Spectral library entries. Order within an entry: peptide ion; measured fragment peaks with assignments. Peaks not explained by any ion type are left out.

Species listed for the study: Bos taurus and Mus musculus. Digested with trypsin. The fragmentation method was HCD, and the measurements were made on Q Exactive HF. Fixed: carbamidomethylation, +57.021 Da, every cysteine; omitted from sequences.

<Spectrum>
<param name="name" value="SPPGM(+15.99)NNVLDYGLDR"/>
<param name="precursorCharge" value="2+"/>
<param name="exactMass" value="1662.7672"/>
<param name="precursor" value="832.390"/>
<mz>157.097 175.120 185.092 195.114 205.064 264.135 273.119 339.168 460.251 623.314 708.347 738.340 740.345 756.876 788.874 851.427 950.481 1064.535 1178.585 1318.636 1382.642 1415.693 1479.693</mz>
<ab>1.000 0.228 0.365 0.067 0.056 0.108 0.046 0.065 0.079 0.694 0.121 0.203 0.130 0.412 0.333 0.300 0.134 0.126 0.198 0.210 0.065 0.774 0.318</ab>
<assignment>"a2" "y1" "b2" "internal-PP" "internal-GM(+15.99)" "b3-H2O" "y2-NH3" "b4" "y4" "y5" "y13-CH4SO^2" "y6" "y13^2" "y14-CH4SO^2" "y14^2" "y7" "y8" "y9" "y10" "y12-CH4SO" "y12" "y13-CH4SO" "y13"</assignment>
</Spectrum>
How sure: firm

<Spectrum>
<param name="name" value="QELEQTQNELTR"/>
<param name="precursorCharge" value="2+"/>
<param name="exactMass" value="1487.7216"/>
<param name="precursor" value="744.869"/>
<mz>158.092 175.119 215.139 230.114 240.098 241.081 243.133 258.108 276.166 353.180 354.168 371.191 389.253 632.336 735.857 760.398 861.439 971.489 972.482 989.499 1118.542 1231.634</mz>
<ab>0.241 1.000 0.130 0.388 0.447 0.124 0.207 0.436 0.186 0.140 0.184 0.196 0.200 0.254 0.587 0.321 0.797 0.152 0.214 0.560 0.552 0.507</ab>
<assignment>"y1-NH3" "y1" "internal-LT" "a2" "b2-H2O" "b2-NH3" "internal-EL" "b2" "y2" "b3-H2O" "b3-NH3" "b3" "y3" "y5" "precursor-H2O^2" "y6" "y7" "y8-H2O" "y8-NH3" "y8" "y9" "y10"</assignment>
</Spectrum>
How sure: firm

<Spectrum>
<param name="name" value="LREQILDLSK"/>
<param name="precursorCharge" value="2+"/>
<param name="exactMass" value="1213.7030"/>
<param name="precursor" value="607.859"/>
<mz>84.081 86.097 101.071 129.102 130.087 147.113 173.129 201.123 216.135 229.118 234.145 253.166 270.193 347.229 434.749 462.255 510.269 527.293 598.857 612.379 640.375 725.471 753.464 868.489 981.571 1040.606 1068.596</mz>
<ab>0.195 0.687 0.046 0.429 0.228 0.417 0.058 0.087 0.129 0.082 0.504 0.065 0.031 0.206 0.034 0.091 0.035 0.072 0.036 0.090 0.152 0.057 0.081 1.000 0.165 0.052 0.110</ab>
<assignment>"immonium K-NH3" "immonium L/I" "immonium Q" "y1-H2O" "y1-NH3" "y1" "internal-LS-CO" "internal-LS" "y2-H2O" "internal-LD" "y2" "b2-NH3" "b2" "y3" "b7^2" "y4" "b4-NH3" "b4" "precursor-H2O^2" "a5" "b5" "a6" "b6" "b7" "b8" "a9" "b9"</assignment>
</Spectrum>
How sure: firm

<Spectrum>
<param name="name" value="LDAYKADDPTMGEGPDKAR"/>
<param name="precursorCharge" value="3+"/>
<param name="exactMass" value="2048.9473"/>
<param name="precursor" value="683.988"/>
<mz>175.119 187.070 201.123 229.117 246.158 292.166 300.156 322.180 374.251 415.210 430.191 480.733 579.781 586.328 626.332 643.350 772.389 794.374 829.418 892.409 960.457 1061.508 1072.487 1090.506 1158.546</mz>
<ab>0.402 0.103 0.227 0.442 0.102 0.084 0.300 0.203 0.305 0.094 0.203 0.088 0.271 0.220 0.097 0.636 0.147 0.100 1.000 0.486 0.523 0.204 0.134 0.152 0.342</ab>
<assignment>"y1" "internal-DA" "a2" "b2" "y2" "internal-YK" "b3" "y6^2" "y3" "y8^2" "internal-KADD" "y9^2" "y11^2" "y5" "y6-NH3" "y6" "y7" "y15^2" "y8" "b8" "y9" "y10" "b10-H2O" "b10" "y11"</assignment>
</Spectrum>
How sure: firm

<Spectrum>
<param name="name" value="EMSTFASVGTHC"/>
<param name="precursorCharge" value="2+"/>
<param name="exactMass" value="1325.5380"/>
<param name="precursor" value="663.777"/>
<mz>102.055 104.053 110.071 120.081 129.102 157.097 161.092 171.077 179.048 189.087 219.080 221.128 233.096 239.114 243.080 249.123 261.090 296.135 298.096 316.107 330.110 417.157 431.160 456.164 474.176 555.230 573.246 642.265 660.277 713.305 731.315 860.379 878.380 979.427 1066.462</mz>
<ab>0.106 0.055 0.281 0.267 0.085 0.045 0.091 0.194 0.092 0.057 0.038 0.079 0.740 0.139 0.239 0.083 0.229 0.126 0.134 1.000 0.210 0.218 0.127 0.059 0.620 0.067 0.320 0.070 0.548 0.085 0.608 0.052 0.289 0.078 0.166</ab>
<assignment>"a1" "immonium M" "immonium H" "immonium F" "internal-VG-CO" "internal-VG" "internal-ST-CO" "internal-ST-H2O" "y1" "internal-ST" "internal-MS" "internal-TF-CO" "a2" "internal-TH" "b2-H2O" "internal-TF" "b2" "internal-GTH" "y2-H2O" "y2" "b3-H2O" "y3" "b4-H2O" "y4-H2O" "y4" "y5-H2O" "y5" "y6-H2O" "y6" "y7-H2O" "y7" "y8-H2O" "y8" "y9" "y10"</assignment>
</Spectrum>
How sure: firm